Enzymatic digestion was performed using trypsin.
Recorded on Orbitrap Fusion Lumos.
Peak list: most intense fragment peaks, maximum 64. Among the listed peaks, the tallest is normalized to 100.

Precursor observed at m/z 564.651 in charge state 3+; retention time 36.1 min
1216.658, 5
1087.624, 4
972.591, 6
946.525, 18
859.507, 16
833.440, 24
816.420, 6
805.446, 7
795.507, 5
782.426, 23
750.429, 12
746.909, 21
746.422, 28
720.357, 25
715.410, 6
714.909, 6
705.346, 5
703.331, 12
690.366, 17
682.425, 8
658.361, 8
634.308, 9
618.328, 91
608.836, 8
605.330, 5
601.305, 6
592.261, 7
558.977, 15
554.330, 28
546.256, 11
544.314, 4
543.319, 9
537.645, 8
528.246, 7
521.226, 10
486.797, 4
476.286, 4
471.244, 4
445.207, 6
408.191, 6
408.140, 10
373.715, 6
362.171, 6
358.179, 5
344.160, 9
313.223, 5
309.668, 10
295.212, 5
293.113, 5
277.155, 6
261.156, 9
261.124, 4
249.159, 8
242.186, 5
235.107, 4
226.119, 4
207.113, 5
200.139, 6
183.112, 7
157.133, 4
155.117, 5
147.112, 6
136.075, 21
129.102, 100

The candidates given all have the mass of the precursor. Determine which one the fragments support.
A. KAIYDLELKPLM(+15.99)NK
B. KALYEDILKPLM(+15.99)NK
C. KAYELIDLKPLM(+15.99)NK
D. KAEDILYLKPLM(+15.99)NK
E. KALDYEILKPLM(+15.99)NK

Answer: B, KALYEDILKPLM(+15.99)NK. In terms of matched b and y ions, the counts are 18 for A, 24 for B, 16 for C, 13 for D and 18 for E.

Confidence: firm
Peak annotations:
y1 147.112
y2 261.156
y3 408.191
y5 618.328
y5++ 309.668
y6 746.422
y6++ 373.715
y7 859.507
y8 972.591
y8++ 486.797
y9 1087.624
y9++ 544.314
y10 1216.658
y10++ 608.836
y11++ 690.366
y12++ 746.909
y13++ 782.426
b2 200.139
b3 313.223
b4 476.286
b5 605.330
b6 720.357
b7 833.440
b8 946.525
y1-H2O 129.102
y5-CH4SO 554.330
y5-NH3 601.305
y6-CH4SO 682.425
y7-CH4SO 795.507
y12-CH4SO++ 714.909
y13-CH4SO++ 750.429
b2-NH3 183.112
b3-H2O 295.212
b6-NH3 703.331
b7-NH3 816.420
a7 805.446
prec-CH4SO+++ 543.319
prec-NH3+++ 558.977
int. LK 242.186
int. LY-CO 249.159
int. LY 277.155
int. YE 293.113
int. PLM(+15.99) 358.179
int. YED 408.140
int. EDIL 471.244
int. LYED 521.226
immonium Y 136.075
y12-CH4SO++ iso1 715.410